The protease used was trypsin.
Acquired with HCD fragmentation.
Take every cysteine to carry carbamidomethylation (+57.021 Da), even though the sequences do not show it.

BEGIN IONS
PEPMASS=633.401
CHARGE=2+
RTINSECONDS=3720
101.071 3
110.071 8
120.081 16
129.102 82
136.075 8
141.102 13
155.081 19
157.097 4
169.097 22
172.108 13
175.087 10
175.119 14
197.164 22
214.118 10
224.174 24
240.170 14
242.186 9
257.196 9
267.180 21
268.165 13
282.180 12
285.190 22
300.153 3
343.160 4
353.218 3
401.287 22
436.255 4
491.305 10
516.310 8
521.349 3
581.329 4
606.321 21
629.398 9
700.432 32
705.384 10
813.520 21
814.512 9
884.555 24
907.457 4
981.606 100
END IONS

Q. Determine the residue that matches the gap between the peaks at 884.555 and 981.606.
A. The residue mass of proline (P) is 97.053, which matches the gap of 97.051.

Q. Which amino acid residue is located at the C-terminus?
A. Arginine, symbol R.

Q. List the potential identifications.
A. (+43.01)-KLPAIALDLLR
Certainty: 99%

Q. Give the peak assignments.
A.
- y9, 981.606
- y6, 700.432
- y8, 884.555
- int. PA, 169.097
- y3, 401.287
- b2, 285.190
- b2-H2O, 267.180
- y7, 813.520
- y1, 175.119
- int. PA-CO, 141.102
- b2-NH3, 268.165
- b1, 172.108
- int. LPA, 282.180
- y9 2+, 491.305
- a2, 257.196
- y5, 629.398
- y4, 516.310
- int. PAIALD, 581.329
- b4-NH3, 436.255
- int. PAIA, 353.218
- int. ALD, 300.153

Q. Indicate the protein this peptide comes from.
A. Myb-binding protein 1A (MYBBP1A, Q9BQG0), residues 263 to 273.